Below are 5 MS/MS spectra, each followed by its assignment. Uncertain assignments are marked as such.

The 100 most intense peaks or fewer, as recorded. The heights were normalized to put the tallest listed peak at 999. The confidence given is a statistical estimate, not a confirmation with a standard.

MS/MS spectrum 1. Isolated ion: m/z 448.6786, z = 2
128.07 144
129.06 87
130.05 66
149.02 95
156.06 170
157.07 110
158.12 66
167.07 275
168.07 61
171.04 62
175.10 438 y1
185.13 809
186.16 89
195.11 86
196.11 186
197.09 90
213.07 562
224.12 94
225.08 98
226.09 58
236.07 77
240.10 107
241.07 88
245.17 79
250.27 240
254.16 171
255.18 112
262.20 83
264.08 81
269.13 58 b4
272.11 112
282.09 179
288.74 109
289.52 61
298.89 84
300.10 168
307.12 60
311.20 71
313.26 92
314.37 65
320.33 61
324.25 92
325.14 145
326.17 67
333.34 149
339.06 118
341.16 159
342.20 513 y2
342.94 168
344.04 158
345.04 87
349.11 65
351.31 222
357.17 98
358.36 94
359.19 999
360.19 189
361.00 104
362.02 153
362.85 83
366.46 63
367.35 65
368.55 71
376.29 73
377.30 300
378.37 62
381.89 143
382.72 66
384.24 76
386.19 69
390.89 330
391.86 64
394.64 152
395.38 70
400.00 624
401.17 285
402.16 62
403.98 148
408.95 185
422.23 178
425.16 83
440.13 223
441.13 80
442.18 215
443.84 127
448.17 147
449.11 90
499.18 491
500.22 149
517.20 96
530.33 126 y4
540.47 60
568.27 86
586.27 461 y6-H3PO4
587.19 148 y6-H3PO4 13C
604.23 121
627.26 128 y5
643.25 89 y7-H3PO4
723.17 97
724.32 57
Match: GPGGPMGS(ph)R at M+1 - 70% or ET(ph)EPGQR - 10%

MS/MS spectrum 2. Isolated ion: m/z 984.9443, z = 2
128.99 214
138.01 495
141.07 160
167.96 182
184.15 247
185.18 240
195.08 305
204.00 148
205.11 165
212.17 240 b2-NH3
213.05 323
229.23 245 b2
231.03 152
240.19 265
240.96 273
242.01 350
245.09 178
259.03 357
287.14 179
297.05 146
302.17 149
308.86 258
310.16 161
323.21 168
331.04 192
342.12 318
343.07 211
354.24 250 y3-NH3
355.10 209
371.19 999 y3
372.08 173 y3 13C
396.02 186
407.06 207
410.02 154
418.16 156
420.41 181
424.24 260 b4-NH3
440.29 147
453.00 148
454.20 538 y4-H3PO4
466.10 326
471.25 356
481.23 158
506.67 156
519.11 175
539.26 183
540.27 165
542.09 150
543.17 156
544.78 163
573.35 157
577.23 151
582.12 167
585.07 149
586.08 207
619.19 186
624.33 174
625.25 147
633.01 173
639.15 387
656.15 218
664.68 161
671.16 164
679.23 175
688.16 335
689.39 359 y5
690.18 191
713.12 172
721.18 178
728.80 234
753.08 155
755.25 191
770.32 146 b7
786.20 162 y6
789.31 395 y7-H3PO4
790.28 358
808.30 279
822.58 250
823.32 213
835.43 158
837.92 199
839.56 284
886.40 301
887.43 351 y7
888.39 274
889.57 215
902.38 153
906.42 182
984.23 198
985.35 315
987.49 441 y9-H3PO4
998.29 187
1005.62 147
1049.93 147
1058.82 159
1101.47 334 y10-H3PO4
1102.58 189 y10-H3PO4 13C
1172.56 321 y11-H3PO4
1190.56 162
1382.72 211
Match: NNPDEEANVVTPHT(ph)PVR - 99%
Modified residues: phosphorylation on T14 | Monoisotopic mass: 1967.8738 Da | Matched intensity: 23%

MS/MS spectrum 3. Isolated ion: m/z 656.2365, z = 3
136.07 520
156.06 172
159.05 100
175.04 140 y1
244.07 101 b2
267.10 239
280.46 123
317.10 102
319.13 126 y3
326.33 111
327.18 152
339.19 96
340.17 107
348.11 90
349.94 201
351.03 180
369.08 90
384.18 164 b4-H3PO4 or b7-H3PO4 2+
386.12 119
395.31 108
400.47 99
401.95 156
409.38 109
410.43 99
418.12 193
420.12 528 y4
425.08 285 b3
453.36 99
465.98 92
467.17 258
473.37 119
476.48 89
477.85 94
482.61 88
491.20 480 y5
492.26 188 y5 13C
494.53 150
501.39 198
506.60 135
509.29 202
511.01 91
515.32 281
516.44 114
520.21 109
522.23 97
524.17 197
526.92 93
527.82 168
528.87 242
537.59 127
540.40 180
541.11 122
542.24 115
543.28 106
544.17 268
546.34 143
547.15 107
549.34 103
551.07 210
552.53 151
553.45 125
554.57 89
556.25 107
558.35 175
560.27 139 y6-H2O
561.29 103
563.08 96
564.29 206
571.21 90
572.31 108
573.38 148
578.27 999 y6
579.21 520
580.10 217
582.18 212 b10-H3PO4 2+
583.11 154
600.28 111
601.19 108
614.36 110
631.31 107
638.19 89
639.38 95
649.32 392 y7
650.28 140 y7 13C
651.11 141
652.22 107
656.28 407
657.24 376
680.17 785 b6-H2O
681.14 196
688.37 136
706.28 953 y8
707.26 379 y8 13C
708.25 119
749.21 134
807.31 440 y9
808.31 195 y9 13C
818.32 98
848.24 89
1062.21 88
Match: SRT(ph)GSES(ph)S(ph)QTGASATSGR - 20% or SRT(ph)GS(ph)ESS(ph)QTGASATSGR - 15% or S(ph)RTGSES(ph)S(ph)QTGASATSGR - 15% or S(ph)RTGS(ph)ESS(ph)QTGASATSGR - 15%
Same sequence; the site is what is uncertain.

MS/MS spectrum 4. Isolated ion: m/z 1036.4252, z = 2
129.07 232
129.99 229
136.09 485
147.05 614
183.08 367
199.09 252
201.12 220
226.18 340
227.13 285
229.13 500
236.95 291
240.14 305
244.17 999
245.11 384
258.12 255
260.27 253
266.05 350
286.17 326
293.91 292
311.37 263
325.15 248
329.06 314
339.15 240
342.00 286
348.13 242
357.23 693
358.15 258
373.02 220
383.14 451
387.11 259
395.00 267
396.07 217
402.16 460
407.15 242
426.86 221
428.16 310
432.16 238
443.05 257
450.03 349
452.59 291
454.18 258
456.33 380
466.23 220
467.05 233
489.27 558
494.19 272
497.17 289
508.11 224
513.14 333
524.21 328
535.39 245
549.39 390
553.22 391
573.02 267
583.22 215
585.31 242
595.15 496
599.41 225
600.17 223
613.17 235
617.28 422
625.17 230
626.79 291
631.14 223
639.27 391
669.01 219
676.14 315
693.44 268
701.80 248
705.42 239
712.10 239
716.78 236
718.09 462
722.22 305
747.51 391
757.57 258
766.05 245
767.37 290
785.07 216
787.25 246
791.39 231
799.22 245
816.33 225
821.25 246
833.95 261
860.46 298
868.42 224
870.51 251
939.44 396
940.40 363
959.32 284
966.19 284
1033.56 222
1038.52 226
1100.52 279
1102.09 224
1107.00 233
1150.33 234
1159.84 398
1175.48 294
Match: unknown

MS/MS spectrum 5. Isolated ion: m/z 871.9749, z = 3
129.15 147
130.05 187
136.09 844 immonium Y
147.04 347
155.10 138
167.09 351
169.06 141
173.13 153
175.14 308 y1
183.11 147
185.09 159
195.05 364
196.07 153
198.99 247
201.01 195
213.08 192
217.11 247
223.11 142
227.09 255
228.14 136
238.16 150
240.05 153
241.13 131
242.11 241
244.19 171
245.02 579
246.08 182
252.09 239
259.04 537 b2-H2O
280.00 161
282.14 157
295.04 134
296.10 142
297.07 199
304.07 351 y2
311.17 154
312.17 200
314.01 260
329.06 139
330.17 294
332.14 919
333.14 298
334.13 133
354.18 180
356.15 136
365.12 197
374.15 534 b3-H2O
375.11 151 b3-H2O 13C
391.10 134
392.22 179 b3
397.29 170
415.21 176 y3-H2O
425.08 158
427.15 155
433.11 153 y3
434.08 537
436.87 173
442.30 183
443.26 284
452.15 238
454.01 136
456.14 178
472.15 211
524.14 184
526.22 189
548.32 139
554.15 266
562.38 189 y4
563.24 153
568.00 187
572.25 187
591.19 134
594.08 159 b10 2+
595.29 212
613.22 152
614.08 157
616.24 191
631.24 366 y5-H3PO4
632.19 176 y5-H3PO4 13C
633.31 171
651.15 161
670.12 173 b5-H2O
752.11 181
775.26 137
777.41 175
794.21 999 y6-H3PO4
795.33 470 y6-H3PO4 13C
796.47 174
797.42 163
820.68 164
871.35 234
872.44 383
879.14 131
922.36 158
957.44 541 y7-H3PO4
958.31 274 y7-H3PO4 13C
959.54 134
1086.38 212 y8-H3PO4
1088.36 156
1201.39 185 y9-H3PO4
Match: EM(ox)DES(ph)LANLSEDEYYS(ph)EEER - 50% or EM(ox)DESLANLS(ph)EDEYYS(ph)EEER - 50%
Same sequence; the site is what is uncertain.

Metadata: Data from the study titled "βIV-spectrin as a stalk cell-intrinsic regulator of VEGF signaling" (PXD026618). Species sampled: Mus musculus. Mass spectrometer used: Orbitrap Fusion Lumos. Fragment m/z values are accurate only to about 0.5.